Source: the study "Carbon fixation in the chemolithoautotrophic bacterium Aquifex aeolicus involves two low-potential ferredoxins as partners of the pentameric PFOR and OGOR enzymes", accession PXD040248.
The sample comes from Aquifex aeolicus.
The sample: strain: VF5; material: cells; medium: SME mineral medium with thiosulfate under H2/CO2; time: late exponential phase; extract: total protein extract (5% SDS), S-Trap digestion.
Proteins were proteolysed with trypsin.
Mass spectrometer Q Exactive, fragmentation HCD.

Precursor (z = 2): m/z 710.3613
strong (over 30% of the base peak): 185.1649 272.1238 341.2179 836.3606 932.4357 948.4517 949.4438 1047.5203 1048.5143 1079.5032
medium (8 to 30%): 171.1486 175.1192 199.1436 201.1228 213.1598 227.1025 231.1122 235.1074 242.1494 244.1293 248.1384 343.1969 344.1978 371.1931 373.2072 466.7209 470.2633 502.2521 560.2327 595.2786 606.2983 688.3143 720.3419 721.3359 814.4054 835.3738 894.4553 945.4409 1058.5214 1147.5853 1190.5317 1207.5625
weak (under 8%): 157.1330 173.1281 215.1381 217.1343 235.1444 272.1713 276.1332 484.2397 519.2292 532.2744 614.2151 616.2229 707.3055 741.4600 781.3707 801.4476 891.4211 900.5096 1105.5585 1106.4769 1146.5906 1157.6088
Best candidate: VIQFPFGEEPEK [very high, 99%]
Elemental formula: C67H98N14O20
Monoisotopic mass: 1418.7082 Da
Error: -0.1 ppm
Share of listed intensity explained: 43%
Bonds covered: 6 of 11
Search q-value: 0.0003
Species: Aquifex aeolicus
Measured neutral mass: 1418.708 Da
Residues whose order the peaks leave open: V1-I2, P5-F6, G7-E8, P10-K12
Interpreted peaks: 185.1649 a2 | 213.1598 b2 | 227.1025 internal-EP | 242.1494 internal-IQ | 248.1384 internal-QF-CO | 276.1332 internal-QF | 341.2179 b3 | 373.2072 y3 | 466.7209 y8++ | 484.2397 y4-H2O | 502.2521 y4 | 560.2327 internal-PFGEE | 595.2786 y10-H2O++ | 688.3143 y6 | 932.4357 y8 | 1047.5203 b9 | 1079.5032 y9 | 1190.5317 y10-NH3 | 1207.5625 y10